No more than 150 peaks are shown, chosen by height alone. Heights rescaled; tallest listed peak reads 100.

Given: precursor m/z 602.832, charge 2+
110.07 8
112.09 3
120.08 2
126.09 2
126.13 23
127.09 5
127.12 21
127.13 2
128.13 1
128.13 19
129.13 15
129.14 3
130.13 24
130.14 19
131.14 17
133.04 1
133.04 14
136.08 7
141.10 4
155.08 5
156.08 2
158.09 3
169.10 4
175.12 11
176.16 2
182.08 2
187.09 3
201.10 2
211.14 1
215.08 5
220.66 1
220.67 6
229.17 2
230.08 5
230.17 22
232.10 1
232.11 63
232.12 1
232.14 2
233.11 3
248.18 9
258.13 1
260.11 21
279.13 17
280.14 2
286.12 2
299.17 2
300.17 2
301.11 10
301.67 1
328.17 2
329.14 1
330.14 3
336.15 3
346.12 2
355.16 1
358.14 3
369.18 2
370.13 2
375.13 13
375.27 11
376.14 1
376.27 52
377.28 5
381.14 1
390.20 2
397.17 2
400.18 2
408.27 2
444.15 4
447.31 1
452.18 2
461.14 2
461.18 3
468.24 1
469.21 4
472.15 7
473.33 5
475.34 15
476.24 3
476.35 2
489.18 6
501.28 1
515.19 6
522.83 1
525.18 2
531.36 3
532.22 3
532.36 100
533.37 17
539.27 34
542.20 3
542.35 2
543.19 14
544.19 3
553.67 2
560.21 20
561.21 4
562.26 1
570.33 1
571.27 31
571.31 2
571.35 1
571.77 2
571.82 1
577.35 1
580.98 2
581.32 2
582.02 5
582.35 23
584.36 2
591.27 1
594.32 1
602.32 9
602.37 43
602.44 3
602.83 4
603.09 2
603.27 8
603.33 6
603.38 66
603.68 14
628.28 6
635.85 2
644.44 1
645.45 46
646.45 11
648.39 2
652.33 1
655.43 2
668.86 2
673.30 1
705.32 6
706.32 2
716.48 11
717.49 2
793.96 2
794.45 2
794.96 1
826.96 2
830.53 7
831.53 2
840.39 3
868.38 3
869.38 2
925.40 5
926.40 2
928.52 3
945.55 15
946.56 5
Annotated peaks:
ion	m/z
y1+ +K(+229.16)	376.27
y2+ +V	475.34
y3+ +G	532.36
y4+ +I	645.45
y5+ +A	716.48
y6+ +N	830.53
y7+ +D	945.55
b2+ +C(+57.02)V	260.11
b3+ +D	375.13
b4+ +N	489.18
b5+ +A	560.21
b6+ +I	673.30
y7-NH3+	928.52
b4-NH3+	472.15
b5-H2O+	542.20
b5-NH3+	543.19
a1+	133.04
a2+	232.11
a4+	461.18
a5+	532.22
prec-NH3++	594.32
prec++	602.83
DN internal	230.08
NAI internal	299.17
DNA internal	301.11
VDN internal	329.14
VDNA internal	400.18
intact tag	230.17
reporter	126.13
reporter	127.12
reporter	127.13
reporter	128.13
reporter	128.13
reporter	129.13
reporter	129.14
reporter	130.13
reporter	130.14
reporter	131.14
a2+ 13C	233.11
b3+ 13C	376.14
y1+ 13C	377.28
y2+ 13C	476.35
y3+ 13C	533.37
b5-NH3+ 13C	544.19
b5+ 13C	561.21
prec++ 13C	603.33
y4+ 13C	646.45
y5+ 13C	717.49
y6+ 13C	831.53
y7+ 13C	946.56
Best match: C(+57.02)VDNAIGVK(+229.16)
P(correct): 99%
PTMs: carbamidomethylation on C1 and a TMT 6/10/11-plex tag on K9 | Molecular formula: C48[13C]4H90N13[15N]O16S | Calculated mass: 1203.6484 Da | Backbone bonds with an ion: 7 of 8 | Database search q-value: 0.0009 | From protein: Periplasmic [NiFe] hydrogenase large subunit (DQK91_07035, A0A6P1ZIP9) | Residues whose order the peaks leave open: C1-V2

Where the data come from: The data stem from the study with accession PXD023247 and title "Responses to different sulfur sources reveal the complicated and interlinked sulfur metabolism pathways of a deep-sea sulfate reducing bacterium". The sample is from Oceanidesulfovibrio marinus. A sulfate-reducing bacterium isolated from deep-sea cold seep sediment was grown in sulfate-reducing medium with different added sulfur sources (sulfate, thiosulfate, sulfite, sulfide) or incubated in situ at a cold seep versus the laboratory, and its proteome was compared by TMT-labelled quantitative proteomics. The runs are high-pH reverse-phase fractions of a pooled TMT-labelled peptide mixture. Recorded for this sample: run type: fraction series; strain: CS1; material: cells. The enzyme used for digestion was trypsin. Acquisition details: instrument Q Exactive Plus, fragmentation HCD.